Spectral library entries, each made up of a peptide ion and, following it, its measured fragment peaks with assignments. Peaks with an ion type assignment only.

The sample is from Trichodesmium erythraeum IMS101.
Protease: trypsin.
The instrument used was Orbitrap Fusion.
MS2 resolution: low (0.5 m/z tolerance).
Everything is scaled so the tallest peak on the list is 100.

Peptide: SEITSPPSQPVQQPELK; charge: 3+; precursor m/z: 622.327
147.09[14] <y_1>
189.15[30] <a_2>
217.05[40] <b_2>
260.20[18] <y_2>
330.13[13] <b_3>
413.17[9] <b_4-H2O>
469.75[17] <y_8^2+>
486.29[51] <y_4>
487.23[18] <y_4 isotope>
500.24[28] <b_5-H2O>
596.33[10] <y_5-H2O>
597.28[27] <b_6-H2O or y_5-NH3>
674.85[43] <y_12^2+>
725.35[22] <y_6-NH3>
726.36[10] <y_6-NH3 isotope>
742.34[27] <y_6>
841.43[14] <y_7>
938.47[100] <y_8>
939.49[40] <y_8 isotope>
1250.65[15] <y_11>
Posterior probability: 0.99

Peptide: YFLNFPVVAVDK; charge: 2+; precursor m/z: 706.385
244.08[26] <y_2-H2O>
262.12[32] <y_2>
283.13[100] <a_2>
311.13[59] <b_2>
361.14[24] <y_3>
415.17[21] <y_4-NH3>
432.18[52] <y_4>
513.28[27] <y_5-H2O>
531.19[24] <y_5>
727.40[81] <y_7>
728.44[44] <y_7 isotope>
874.48[20] <y_8>
988.42[43] <y_9>
989.57[22] <y_9 isotope>
Posterior probability: 0.99

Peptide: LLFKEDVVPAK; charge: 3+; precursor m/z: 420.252
129.21[73] <y_1-H2O>
147.17[42] <y_1>
199.24[37] <a_2>
209.15[24] <b_2-H2O>
218.22[56] <y_2>
227.21[18] <b_2>
315.23[100] <y_3>
414.26[13] <y_4>
443.20[12] <y_8^2+>
513.31[6] <y_5>
614.38[21] <b_5-NH3>
628.34[7] <y_6>
746.40[9] <b_6>
757.38[17] <y_7>
Posterior probability: 0.99

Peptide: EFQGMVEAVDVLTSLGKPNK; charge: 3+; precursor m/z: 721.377
249.16[47] <a_2>
259.16[32] <b_2-H2O>
340.22[12] <y_3-H2O>
358.24[75] <y_3>
359.17[24] <y_3 isotope>
387.18[55] <b_3-H2O>
388.19[12] <b_3-H2O isotope>
444.19[100] <b_4-H2O>
445.23[20] <b_4-H2O isotope>
486.29[21] <y_4>
543.29[43] <y_5>
544.31[11] <y_5 isotope>
575.26[11] <b_5-H2O>
656.45[23] <y_6>
671.35[13] <y_13^2+>
735.89[17] <y_14^2+>
743.41[56] <y_7>
744.45[24] <y_7 isotope>
785.41[13] <y_15^2+>
844.45[96] <y_8>
845.43[35] <y_8 isotope>
957.55[67] <y_9>
958.54[30] <y_9 isotope>
1056.64[25] <y_10>
1057.61[14] <y_10 isotope>
1171.60[79] <y_11>
1172.61[41] <y_11 isotope>
1270.64[28] <y_12>
1271.66[18] <y_12 isotope>
1341.72[22] <y_13>
1342.75[20] <y_13 isotope>
1470.74[12] <y_14>
Posterior probability: 0.99

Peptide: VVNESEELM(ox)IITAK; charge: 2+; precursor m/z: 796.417
147.11[11] <y_1>
171.14[52] <a_2>
199.12[46] <b_2>
201.14[13] <y_2-NH3>
218.17[12] <y_2>
313.14[34] <b_3>
319.21[47] <y_3>
432.28[33] <y_4>
442.20[14] <b_4>
545.33[20] <y_5>
692.43[20] <y_6>
805.48[16] <y_7>
934.52[12] <y_8>
1030.44[100] <b_9-NH3>
1031.42[52] <b_9-NH3 isotope>
1063.56[16] <y_9>
1150.56[36] <y_10>
1151.52[16] <y_10 isotope>
1393.58[10] <y_12>
Posterior probability: 0.99